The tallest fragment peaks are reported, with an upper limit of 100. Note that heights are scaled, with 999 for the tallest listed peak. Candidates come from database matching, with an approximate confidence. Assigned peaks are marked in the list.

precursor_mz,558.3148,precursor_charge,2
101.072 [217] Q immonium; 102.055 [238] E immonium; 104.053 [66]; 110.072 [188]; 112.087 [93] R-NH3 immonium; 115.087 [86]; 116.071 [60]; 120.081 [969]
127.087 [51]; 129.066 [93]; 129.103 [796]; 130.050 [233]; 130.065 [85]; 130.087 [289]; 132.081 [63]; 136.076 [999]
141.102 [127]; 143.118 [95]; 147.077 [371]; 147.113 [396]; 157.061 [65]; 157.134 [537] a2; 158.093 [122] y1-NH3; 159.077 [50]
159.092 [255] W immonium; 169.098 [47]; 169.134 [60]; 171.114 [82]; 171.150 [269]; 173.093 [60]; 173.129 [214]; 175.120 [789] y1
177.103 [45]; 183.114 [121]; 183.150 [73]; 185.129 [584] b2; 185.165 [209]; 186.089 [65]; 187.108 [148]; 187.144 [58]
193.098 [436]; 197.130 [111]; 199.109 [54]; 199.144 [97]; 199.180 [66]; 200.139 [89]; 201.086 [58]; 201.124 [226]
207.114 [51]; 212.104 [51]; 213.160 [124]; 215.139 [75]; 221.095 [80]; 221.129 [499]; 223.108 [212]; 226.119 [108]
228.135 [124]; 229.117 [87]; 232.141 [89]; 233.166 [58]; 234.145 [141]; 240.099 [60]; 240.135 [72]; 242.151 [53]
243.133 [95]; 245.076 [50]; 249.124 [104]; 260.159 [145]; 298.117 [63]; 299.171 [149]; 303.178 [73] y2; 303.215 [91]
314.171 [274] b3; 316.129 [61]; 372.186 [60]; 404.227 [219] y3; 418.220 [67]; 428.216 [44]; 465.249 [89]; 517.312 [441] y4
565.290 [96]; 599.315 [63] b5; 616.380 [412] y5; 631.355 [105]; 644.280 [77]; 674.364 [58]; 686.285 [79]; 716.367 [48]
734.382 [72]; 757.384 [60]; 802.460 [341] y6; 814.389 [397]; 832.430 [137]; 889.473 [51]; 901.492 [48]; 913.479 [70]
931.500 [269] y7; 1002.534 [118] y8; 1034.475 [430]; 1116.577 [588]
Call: LAEWVLTQR
Reliability: 0.99
PTMs: none; Chemical formula: C51H82N14O14; Theoretical neutral mass: 1114.6135 Da; Precursor error: +1.4 ppm; Bond coverage: 8 of 8; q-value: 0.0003; Protein match: Pogo transposable element with ZNF domain (POGZ, Q7Z3K3); Protein positions: 1031-1039; Protein's organism: Homo sapiens; Neutral mass: 1114.615 Da

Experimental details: Sample species: Homo sapiens. Sample details: strain: HCT116 RAD21-mAID-mClover OsTIR1; material: chromatin-bound protein immunoprecipitate. Digestion of the proteins employed trypsin. The mass spectrometer was Q Exactive. Fragment peaks have been charge-reduced to 1+ wherever their charge could be determined.